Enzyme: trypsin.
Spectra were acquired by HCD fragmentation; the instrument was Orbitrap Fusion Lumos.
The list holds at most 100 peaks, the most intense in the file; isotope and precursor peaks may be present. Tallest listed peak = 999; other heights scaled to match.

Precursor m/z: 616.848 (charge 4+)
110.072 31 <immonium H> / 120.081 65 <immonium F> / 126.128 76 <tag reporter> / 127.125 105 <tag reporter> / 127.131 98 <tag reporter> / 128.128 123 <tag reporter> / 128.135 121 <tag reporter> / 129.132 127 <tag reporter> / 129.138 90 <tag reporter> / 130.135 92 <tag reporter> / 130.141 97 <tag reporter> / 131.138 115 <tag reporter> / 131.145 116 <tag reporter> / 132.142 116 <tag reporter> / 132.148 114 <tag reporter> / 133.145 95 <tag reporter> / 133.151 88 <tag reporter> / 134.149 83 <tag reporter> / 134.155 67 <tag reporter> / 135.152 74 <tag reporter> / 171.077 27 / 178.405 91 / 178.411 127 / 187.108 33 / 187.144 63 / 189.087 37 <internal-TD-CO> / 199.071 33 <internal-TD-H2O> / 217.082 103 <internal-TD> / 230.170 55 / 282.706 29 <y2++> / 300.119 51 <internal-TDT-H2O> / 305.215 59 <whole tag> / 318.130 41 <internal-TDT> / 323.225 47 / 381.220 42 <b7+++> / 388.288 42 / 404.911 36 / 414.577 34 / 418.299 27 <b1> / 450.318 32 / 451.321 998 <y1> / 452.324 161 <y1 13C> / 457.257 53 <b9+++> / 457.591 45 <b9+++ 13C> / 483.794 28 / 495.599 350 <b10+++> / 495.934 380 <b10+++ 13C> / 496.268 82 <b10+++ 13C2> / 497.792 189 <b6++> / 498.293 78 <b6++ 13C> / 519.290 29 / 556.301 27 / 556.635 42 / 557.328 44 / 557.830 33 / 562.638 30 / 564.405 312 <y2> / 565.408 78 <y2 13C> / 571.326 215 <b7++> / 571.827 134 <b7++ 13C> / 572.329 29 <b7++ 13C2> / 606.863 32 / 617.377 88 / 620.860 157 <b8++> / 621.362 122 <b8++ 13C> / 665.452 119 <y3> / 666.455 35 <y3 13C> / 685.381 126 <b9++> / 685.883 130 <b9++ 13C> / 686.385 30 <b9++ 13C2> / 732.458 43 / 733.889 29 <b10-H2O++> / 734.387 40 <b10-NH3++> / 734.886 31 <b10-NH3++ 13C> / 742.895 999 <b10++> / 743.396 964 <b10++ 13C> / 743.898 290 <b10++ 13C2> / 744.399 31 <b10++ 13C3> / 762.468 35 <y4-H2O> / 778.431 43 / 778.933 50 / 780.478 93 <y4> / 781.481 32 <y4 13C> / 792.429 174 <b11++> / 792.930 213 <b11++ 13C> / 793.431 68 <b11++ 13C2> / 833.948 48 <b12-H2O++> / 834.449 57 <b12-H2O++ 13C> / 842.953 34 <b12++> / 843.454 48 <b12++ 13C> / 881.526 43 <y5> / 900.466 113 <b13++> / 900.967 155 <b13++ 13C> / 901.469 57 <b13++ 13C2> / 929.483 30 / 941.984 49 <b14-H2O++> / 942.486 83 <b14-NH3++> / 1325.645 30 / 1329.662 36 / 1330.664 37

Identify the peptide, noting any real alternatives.
(+304.21)-LRPGEHFVEDVTDTLK(+304.21)
Confidence in the match: 99%

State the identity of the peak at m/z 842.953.
m/z 842.953 represents b12++, namely the first 12 residues (LRPGEHFVEDVT), charge 2+.